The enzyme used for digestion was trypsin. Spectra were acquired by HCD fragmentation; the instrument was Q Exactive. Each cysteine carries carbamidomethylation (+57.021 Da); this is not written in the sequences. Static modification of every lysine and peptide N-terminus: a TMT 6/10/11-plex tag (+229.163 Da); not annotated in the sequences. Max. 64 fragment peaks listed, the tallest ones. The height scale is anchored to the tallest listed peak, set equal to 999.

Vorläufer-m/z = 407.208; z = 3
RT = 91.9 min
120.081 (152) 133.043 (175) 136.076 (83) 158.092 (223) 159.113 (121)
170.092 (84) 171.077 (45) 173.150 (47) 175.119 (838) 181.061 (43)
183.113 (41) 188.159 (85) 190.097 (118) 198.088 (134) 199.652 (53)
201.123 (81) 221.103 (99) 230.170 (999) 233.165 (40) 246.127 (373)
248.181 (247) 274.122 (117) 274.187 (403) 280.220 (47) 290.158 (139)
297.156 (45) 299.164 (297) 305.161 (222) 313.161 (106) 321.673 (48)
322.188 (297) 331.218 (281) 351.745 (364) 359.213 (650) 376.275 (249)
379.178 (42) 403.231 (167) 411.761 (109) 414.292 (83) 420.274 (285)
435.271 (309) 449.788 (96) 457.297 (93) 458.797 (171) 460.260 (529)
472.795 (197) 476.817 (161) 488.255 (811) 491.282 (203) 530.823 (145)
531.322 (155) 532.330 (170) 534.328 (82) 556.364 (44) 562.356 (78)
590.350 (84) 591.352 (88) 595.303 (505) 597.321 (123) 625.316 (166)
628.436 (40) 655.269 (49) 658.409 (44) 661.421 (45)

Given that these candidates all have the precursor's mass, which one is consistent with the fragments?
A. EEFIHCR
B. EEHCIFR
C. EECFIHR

B - EEHCIFR. Number of matched b and y ions: 3 for A, 8 for B and 3 for C.

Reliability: 99%
Ion assignments: 230.170 intact tag; 175.119 y1; 488.255 b2; 359.213 b1; 460.260 a2; 595.303 y4; 246.127 int CI-CO; 435.271 y3; 322.188 y2; 331.218 a1; 158.092 y1-NH3; 305.161 y2-NH3; 133.043 imm(C(cam)); 625.316 b3; 120.081 imm(F); 597.321 a3; 274.122 int CI; 313.161 b3++